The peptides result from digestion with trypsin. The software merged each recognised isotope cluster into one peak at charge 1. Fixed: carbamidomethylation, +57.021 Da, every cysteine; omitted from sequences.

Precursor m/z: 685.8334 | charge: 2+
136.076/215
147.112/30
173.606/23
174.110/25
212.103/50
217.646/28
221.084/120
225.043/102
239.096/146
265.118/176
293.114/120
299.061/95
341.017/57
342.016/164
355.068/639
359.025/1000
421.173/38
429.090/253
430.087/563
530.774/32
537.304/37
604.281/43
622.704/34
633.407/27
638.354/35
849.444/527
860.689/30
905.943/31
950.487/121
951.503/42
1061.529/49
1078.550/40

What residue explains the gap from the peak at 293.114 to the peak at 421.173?
The gap is 128.059, which matches glutamine (Q), residue mass 128.059.

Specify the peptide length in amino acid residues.
11 residues.

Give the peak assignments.
147.112 = y1+ +K; 537.304 = y4+ +YQV; 638.354 = y5+ +T; 849.444 = y7+ +PN; 950.487 = y8+ +T; 1078.550 = y9+ +Q; 293.114 = b2+ +YE; 421.173 = b3+ +Q; 1061.529 = y9-NH3+; 530.774 = y9-H2O++; 265.118 = a2+; 136.076 = immonium Y

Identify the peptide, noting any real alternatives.
YEQTPNTYQVK
Confidence: 99%

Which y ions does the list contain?
y1, y4, y5, y7, y8 and y9.

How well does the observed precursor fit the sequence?
With a calculated m/z of 685.8330, the error comes to +0.6 ppm.

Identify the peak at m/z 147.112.
The m/z 147.112 peak is y1+, meaning the last residue (K), charge 1+.